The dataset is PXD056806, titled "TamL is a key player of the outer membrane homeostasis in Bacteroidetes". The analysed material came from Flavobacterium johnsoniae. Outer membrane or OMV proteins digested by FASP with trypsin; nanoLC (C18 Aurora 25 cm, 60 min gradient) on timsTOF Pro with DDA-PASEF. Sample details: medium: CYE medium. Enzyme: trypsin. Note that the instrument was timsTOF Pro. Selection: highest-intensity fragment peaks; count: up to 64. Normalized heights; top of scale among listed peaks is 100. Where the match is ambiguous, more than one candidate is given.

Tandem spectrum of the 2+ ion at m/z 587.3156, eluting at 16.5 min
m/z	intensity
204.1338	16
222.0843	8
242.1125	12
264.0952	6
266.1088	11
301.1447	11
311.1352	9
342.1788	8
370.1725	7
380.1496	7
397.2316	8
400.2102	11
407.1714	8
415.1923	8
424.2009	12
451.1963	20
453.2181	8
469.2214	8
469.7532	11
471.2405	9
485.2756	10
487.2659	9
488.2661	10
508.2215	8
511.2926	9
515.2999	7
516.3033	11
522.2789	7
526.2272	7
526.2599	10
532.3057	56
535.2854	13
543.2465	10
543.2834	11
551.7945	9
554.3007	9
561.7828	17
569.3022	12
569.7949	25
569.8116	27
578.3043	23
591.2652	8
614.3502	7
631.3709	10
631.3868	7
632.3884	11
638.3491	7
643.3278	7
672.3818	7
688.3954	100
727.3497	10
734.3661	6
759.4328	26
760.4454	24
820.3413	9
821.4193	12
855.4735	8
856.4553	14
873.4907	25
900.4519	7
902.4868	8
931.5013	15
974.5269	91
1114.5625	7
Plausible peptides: {"AQTNAGVTLNGK": "99%"}
Chemical formula: C48H84N16O18
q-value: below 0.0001
Fragment ions: [(204.1338, "y2"), (301.1447, "b3"), (342.1788, "internal NAGV"), (415.1923, "b4"), (526.2272, "b6-NH3"), (532.3057, "y5"), (543.2465, "b6"), (543.2834, "y11-NH3++"), (551.7945, "y11++"), (578.3043, "precursor-H2O++"), (614.3502, "y6-NH3"), (631.3709, "y6"), (688.3954, "y7"), (759.4328, "y8"), (855.4735, "y9-H2O"), (856.4553, "b9"), (873.4907, "y9"), (974.5269, "y10")]